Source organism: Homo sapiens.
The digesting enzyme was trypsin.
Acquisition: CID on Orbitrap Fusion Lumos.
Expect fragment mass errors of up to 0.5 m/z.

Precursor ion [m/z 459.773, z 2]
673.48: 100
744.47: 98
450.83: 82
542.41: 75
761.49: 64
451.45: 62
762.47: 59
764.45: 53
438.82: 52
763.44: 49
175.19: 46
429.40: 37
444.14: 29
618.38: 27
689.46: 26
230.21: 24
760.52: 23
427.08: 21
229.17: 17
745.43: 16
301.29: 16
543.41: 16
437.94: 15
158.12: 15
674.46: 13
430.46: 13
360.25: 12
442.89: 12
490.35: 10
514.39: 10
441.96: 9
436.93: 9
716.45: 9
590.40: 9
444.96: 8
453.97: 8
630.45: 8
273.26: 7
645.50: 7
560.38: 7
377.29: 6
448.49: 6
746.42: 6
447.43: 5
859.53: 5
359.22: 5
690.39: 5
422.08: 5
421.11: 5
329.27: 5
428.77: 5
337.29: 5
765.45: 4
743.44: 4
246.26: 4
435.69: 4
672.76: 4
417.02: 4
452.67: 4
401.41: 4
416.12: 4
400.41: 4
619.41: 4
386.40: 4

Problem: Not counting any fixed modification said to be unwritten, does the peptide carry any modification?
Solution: Yes, modified as follows: a TMT 6/10/11-plex tag on the N-terminus.

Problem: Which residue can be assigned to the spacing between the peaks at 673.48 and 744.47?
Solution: Here the gap is 70.99, a match for alanine (A) with its residue mass of 71.04.

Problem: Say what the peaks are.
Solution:
175.19: y1+
246.26: y2+
359.22: y3+
618.38: y6+
301.29: b1+
560.38: b4+
673.48: b5+
744.47: b6+
158.12: y1-NH3+
229.17: y2-NH3+
273.26: a1+
645.50: a5+
716.45: a6+
450.83: precursor-H2O++
619.41: y6+ 13C
674.46: b5+ 13C
745.43: b6+ 13C

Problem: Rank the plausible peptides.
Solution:
1) (tmt)-AGMALAR (95%)

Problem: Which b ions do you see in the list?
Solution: b1, b4, b5 and b6.

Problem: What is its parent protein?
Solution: Calcineurin-binding protein cabin-1 (CABIN1, Q9Y6J0), residues 1093 to 1099 (other genes whose proteins hold it: 1).

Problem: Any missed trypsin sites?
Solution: None.